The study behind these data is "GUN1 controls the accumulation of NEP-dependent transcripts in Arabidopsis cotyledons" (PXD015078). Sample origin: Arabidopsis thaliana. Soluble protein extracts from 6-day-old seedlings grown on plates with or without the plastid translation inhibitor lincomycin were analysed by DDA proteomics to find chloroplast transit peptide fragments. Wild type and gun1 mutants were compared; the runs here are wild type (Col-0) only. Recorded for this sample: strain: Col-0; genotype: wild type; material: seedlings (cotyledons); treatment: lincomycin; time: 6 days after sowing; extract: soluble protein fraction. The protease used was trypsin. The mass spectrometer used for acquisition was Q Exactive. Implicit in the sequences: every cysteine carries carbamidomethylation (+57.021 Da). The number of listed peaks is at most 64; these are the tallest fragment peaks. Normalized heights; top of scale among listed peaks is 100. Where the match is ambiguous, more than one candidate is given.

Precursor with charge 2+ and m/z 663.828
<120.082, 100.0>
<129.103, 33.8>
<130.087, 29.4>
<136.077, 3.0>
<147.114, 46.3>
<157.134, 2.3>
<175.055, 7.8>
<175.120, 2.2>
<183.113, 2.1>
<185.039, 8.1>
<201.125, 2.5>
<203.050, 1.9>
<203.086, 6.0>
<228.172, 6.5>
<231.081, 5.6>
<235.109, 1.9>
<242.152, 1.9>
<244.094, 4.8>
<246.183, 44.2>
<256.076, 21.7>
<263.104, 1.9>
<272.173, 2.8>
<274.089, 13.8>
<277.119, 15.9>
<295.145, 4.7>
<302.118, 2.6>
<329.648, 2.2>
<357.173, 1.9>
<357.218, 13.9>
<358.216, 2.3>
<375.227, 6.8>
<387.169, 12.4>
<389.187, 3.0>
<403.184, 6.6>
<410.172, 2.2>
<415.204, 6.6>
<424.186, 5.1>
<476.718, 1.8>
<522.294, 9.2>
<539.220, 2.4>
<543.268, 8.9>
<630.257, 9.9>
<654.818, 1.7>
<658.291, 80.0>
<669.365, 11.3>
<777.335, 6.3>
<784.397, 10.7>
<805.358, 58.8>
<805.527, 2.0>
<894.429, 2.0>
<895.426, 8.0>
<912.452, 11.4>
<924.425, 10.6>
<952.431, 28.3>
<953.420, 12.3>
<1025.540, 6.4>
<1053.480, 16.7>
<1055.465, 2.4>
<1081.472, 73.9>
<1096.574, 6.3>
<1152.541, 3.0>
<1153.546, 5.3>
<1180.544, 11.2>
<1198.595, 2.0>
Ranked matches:
1) M[+15.9949]T[-18.0106]ALQDFFEVK: 90%
Mods: oxidation on M1 and dehydration on T2
Chemical formula: C61H91N13O18S
Theoretical neutral mass: 1325.6326 Da
Intensity explained: 81%
Cleavages seen: 9 of 10
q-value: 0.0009
Observed mass: 1325.641 Da
Order taken from the database: M1-T2
Fragment ions:
<120.082, 100.0> (imm. F)
<129.103, 33.8> (y1-H2O)
<130.087, 29.4> (y1-NH3)
<136.077, 3.0> (n/a)
<147.114, 46.3> (y1)
<157.134, 2.3> (n/a)
<175.055, 7.8> (n/a)
<175.120, 2.2> (n/a)
<183.113, 2.1> (n/a)
<185.039, 8.1> (n/a)
<201.125, 2.5> (n/a)
<203.050, 1.9> (n/a)
<203.086, 6.0> (a2)
<228.172, 6.5> (y2-H2O)
<231.081, 5.6> (b2)
<235.109, 1.9> (internal DF-CO)
<242.152, 1.9> (internal LQ)
<244.094, 4.8> (internal QD)
<246.183, 44.2> (y2)
<256.076, 21.7> (n/a)
<263.104, 1.9> (internal DF)
<272.173, 2.8> (n/a)
<274.089, 13.8> (n/a)
<277.119, 15.9> (internal FE)
<295.145, 4.7> (internal FF)
<302.118, 2.6> (b3)
<329.648, 2.2> (n/a)
<357.173, 1.9> (n/a)
<357.218, 13.9> (y3-H2O)
<358.216, 2.3> (n/a)
<375.227, 6.8> (y3)
<387.169, 12.4> (n/a)
<389.187, 3.0> (n/a)
<403.184, 6.6> (n/a)
<410.172, 2.2> (internal DFF)
<415.204, 6.6> (b4)
<424.186, 5.1> (n/a)
<476.718, 1.8> (n/a)
<522.294, 9.2> (y4)
<539.220, 2.4> (internal DFFE)
<543.268, 8.9> (b5)
<630.257, 9.9> (n/a)
<654.818, 1.7> (precursor-H2O^2+)
<658.291, 80.0> (b6)
<669.365, 11.3> (y5)
<777.335, 6.3> (n/a)
<784.397, 10.7> (y6)
<805.358, 58.8> (b7)
<805.527, 2.0> (n/a)
<894.429, 2.0> (n/a)
<895.426, 8.0> (y7-NH3)
<912.452, 11.4> (y7)
<924.425, 10.6> (n/a)
<952.431, 28.3> (b8)
<953.420, 12.3> (n/a)
<1025.540, 6.4> (y8)
<1053.480, 16.7> (a9)
<1055.465, 2.4> (n/a)
<1081.472, 73.9> (b9)
<1096.574, 6.3> (y9)
<1152.541, 3.0> (a10)
<1153.546, 5.3> (n/a)
<1180.544, 11.2> (b10)
<1198.595, 2.0> (n/a)